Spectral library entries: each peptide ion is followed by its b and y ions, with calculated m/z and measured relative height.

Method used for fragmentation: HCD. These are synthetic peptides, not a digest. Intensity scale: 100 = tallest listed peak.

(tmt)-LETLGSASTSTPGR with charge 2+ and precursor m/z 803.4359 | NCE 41
peak_mz:175.119 relInt:90 id:y1
peak_mz:232.140 relInt:6 id:y2
peak_mz:329.193 relInt:77 id:y3
peak_mz:343.254 relInt:64 id:b1
peak_mz:430.241 relInt:12 id:y4
peak_mz:472.297 relInt:100 id:b2
peak_mz:517.273 relInt:14 id:y5
peak_mz:573.345 relInt:68 id:b3
peak_mz:618.321 relInt:7 id:y6
peak_mz:686.429 relInt:33 id:b4
peak_mz:705.353 relInt:14 id:y7
peak_mz:743.450 relInt:37 id:b5
peak_mz:776.390 relInt:11 id:y8
peak_mz:830.482 relInt:40 id:b6
peak_mz:863.422 relInt:11 id:y9
peak_mz:901.519 relInt:23 id:b7
peak_mz:920.443 relInt:31 id:y10
peak_mz:988.551 relInt:19 id:b8
peak_mz:1033.527 relInt:19 id:y11
peak_mz:1134.575 relInt:22 id:y12
peak_mz:1176.631 relInt:6 id:b10
peak_mz:1263.618 relInt:17 id:y13

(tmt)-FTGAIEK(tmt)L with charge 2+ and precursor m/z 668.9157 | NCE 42
peak_mz:132.102 relInt:2 id:y1
peak_mz:377.239 relInt:93 id:b1
peak_mz:478.286 relInt:37 id:b2
peak_mz:489.360 relInt:70 id:y2
peak_mz:535.308 relInt:46 id:b3
peak_mz:603.368 relInt:12 id:b7++
peak_mz:606.345 relInt:100 id:b4
peak_mz:618.402 relInt:50 id:y3
peak_mz:719.429 relInt:41 id:b5
peak_mz:731.486 relInt:21 id:y4
peak_mz:802.524 relInt:10 id:y5
peak_mz:848.472 relInt:36 id:b6
peak_mz:859.545 relInt:23 id:y6
peak_mz:960.593 relInt:27 id:y7

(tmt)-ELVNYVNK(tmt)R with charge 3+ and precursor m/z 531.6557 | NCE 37
peak_mz:175.119 relInt:27 id:y1
peak_mz:266.692 relInt:5 id:y2++
peak_mz:323.714 relInt:2 id:y3++
peak_mz:359.213 relInt:33 id:b1
peak_mz:373.248 relInt:4 id:y4++
peak_mz:454.779 relInt:6 id:y5++
peak_mz:472.297 relInt:63 id:b2
peak_mz:511.801 relInt:10 id:y6++
peak_mz:561.335 relInt:16 id:y7++
peak_mz:571.365 relInt:53 id:b3
peak_mz:617.877 relInt:47 id:y8++
peak_mz:646.420 relInt:9 id:y3
peak_mz:685.408 relInt:100 id:b4
peak_mz:709.924 relInt:34 id:b8++
peak_mz:745.488 relInt:9 id:y4
peak_mz:848.472 relInt:46 id:b5
peak_mz:908.552 relInt:8 id:y5
peak_mz:947.540 relInt:11 id:b6
peak_mz:1022.594 relInt:20 id:y6
peak_mz:1061.583 relInt:7 id:b7
peak_mz:1121.663 relInt:7 id:y7
peak_mz:1234.747 relInt:4 id:y8

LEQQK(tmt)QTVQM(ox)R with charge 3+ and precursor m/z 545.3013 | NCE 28
peak_mz:175.119 relInt:8 id:y1
peak_mz:243.134 relInt:39 id:b2
peak_mz:322.154 relInt:5 id:y2
peak_mz:371.193 relInt:17 id:b3
peak_mz:428.758 relInt:46 id:b5++
peak_mz:450.213 relInt:30 id:y3
peak_mz:492.787 relInt:19 id:b6++
peak_mz:499.251 relInt:9 id:b4
peak_mz:543.311 relInt:19 id:b7++
peak_mz:549.281 relInt:47 id:y4
peak_mz:568.326 relInt:70 id:y7++
peak_mz:592.845 relInt:7 id:b8++
peak_mz:632.356 relInt:66 id:y8++
peak_mz:650.329 relInt:49 id:y5
peak_mz:656.875 relInt:3 id:b9++
peak_mz:696.385 relInt:100 id:y9++
peak_mz:760.906 relInt:25 id:y10++
peak_mz:778.388 relInt:58 id:y6
peak_mz:856.509 relInt:5 id:b5

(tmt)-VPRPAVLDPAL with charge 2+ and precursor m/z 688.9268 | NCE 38
peak_mz:203.139 relInt:1 id:y2
peak_mz:300.192 relInt:7 id:y3
peak_mz:329.239 relInt:8 id:b1
peak_mz:415.219 relInt:1 id:y4
peak_mz:425.279 relInt:2 id:b6++
peak_mz:481.821 relInt:3 id:b7++
peak_mz:539.335 relInt:100 id:b8++
peak_mz:587.861 relInt:5 id:b9++
peak_mz:623.379 relInt:5 id:b10++
peak_mz:849.551 relInt:1 id:b6
peak_mz:962.635 relInt:1 id:b7
peak_mz:1048.615 relInt:4 id:y10
peak_mz:1077.662 relInt:8 id:b8

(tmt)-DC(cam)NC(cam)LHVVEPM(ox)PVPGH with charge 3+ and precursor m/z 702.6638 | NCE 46
peak_mz:156.077 relInt:100 id:y1
peak_mz:213.098 relInt:42 id:y2
peak_mz:310.151 relInt:48 id:y3
peak_mz:345.197 relInt:14 id:b1
peak_mz:409.219 relInt:1 id:y4
peak_mz:505.228 relInt:7 id:b2
peak_mz:515.226 relInt:63 id:b6++
peak_mz:564.760 relInt:20 id:b7++
peak_mz:614.294 relInt:8 id:b8++
peak_mz:619.271 relInt:15 id:b3
peak_mz:678.816 relInt:9 id:b9++
peak_mz:779.301 relInt:37 id:b4
peak_mz:801.382 relInt:4 id:y14++
peak_mz:892.385 relInt:40 id:b5
peak_mz:1029.444 relInt:9 id:b6
peak_mz:1128.513 relInt:3 id:b7

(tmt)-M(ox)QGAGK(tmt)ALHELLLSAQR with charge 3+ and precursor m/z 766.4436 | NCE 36
peak_mz:175.119 relInt:100 id:y1
peak_mz:303.178 relInt:9 id:y2
peak_mz:374.215 relInt:12 id:y3
peak_mz:377.206 relInt:16 id:b1
peak_mz:461.247 relInt:28 id:y4
peak_mz:524.305 relInt:12 id:b6++
peak_mz:533.804 relInt:16 id:y9++
peak_mz:559.823 relInt:19 id:b7++
peak_mz:574.331 relInt:31 id:y5
peak_mz:616.365 relInt:38 id:b8++
peak_mz:684.895 relInt:16 id:b9++
peak_mz:687.415 relInt:47 id:y6
peak_mz:749.416 relInt:25 id:b10++
peak_mz:800.499 relInt:69 id:y7
peak_mz:804.493 relInt:12 id:y12++
peak_mz:805.958 relInt:22 id:b11++
peak_mz:833.004 relInt:22 id:y13++
peak_mz:862.500 relInt:19 id:b12++
peak_mz:868.523 relInt:19 id:y14++
peak_mz:897.033 relInt:50 id:y15++
peak_mz:919.042 relInt:9 id:b13++
peak_mz:929.541 relInt:72 id:y8
peak_mz:961.063 relInt:59 id:y16++
peak_mz:962.558 relInt:12 id:b14++
peak_mz:1066.600 relInt:81 id:y9
peak_mz:1179.684 relInt:31 id:y10
peak_mz:1250.722 relInt:28 id:y11
peak_mz:1921.118 relInt:6 id:y16

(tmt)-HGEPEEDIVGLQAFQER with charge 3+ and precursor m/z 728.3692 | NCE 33
peak_mz:175.119 relInt:7 id:y1
peak_mz:277.150 relInt:1 id:b3++
peak_mz:304.162 relInt:3 id:y2
peak_mz:325.677 relInt:6 id:b4++
peak_mz:367.229 relInt:5 id:b1
peak_mz:389.696 relInt:1 id:y6++
peak_mz:390.198 relInt:9 id:b5++
peak_mz:424.251 relInt:2 id:b2
peak_mz:432.220 relInt:5 id:y3
peak_mz:454.719 relInt:8 id:b6++
peak_mz:512.233 relInt:100 id:b7++
peak_mz:553.293 relInt:37 id:b3
peak_mz:568.775 relInt:11 id:b8++
peak_mz:579.289 relInt:11 id:y4
peak_mz:618.309 relInt:2 id:b9++
peak_mz:646.820 relInt:6 id:b10++
peak_mz:650.326 relInt:20 id:y5
peak_mz:778.384 relInt:18 id:y6
peak_mz:779.389 relInt:10 id:b5
peak_mz:891.468 relInt:7 id:y7
peak_mz:908.431 relInt:3 id:b6
peak_mz:948.490 relInt:39 id:y8
peak_mz:1023.458 relInt:27 id:b7
peak_mz:1047.558 relInt:16 id:y9
peak_mz:1136.542 relInt:6 id:b8
peak_mz:1160.642 relInt:1 id:y10
peak_mz:1235.611 relInt:2 id:b9
peak_mz:1275.669 relInt:1 id:y11
peak_mz:1292.632 relInt:2 id:b10

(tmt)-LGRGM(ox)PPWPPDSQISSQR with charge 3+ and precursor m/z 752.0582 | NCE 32
peak_mz:175.119 relInt:12 id:y1
peak_mz:380.720 relInt:12 id:b5++
peak_mz:509.252 relInt:6 id:y9++
peak_mz:557.778 relInt:100 id:y10++
peak_mz:570.813 relInt:44 id:b8++
peak_mz:619.339 relInt:6 id:b9++
peak_mz:725.379 relInt:25 id:b11++
peak_mz:747.870 relInt:12 id:y13++
peak_mz:805.416 relInt:31 id:y7
peak_mz:1017.496 relInt:31 id:y9
peak_mz:1114.549 relInt:38 id:y10
peak_mz:1140.619 relInt:6 id:b8